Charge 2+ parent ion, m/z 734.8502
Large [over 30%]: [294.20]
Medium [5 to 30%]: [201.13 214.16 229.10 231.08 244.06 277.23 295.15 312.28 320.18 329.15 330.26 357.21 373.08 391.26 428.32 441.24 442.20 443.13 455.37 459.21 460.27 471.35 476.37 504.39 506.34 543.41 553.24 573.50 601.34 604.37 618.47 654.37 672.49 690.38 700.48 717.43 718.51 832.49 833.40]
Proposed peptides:
  FDGAINVDITEFQ (confident)
PTMs: none
Chemical formula: C66H97N15O23
Precursor mass error: -1.6 ppm
Share of listed intensity explained: 48%
Bonds covered: 7 of 12
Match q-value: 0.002
Residues whose order the peaks leave open: F1-G3, I9-E11, F12-Q13
Fragment matches:
277.23,y2-NH3
294.20,y2
320.18,b3
391.26,b4
476.37,a5
504.39,b5
506.34,y4-H2O
601.34,b6-NH3
618.47,b6
700.48,b7-NH3
717.43,b7
718.51,b7 isotope
832.49,b8
833.40,b8 isotope

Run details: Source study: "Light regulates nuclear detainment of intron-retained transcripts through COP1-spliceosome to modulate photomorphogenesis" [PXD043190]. The sample is from Arabidopsis thaliana. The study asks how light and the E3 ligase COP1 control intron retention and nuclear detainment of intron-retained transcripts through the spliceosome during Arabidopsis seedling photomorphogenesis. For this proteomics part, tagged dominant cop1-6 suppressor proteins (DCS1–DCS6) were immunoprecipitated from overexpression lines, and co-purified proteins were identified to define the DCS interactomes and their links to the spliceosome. Sample details: genotype: DCS4 overexpression (Flag tag); treatment: immunoprecipitation bait DCS4 (Flag tag). The protein sample was treated with trypsin for digestion. MS/MS on Orbitrap Fusion, fragmentation by HCD. Fragment tolerance: 0.5 m/z.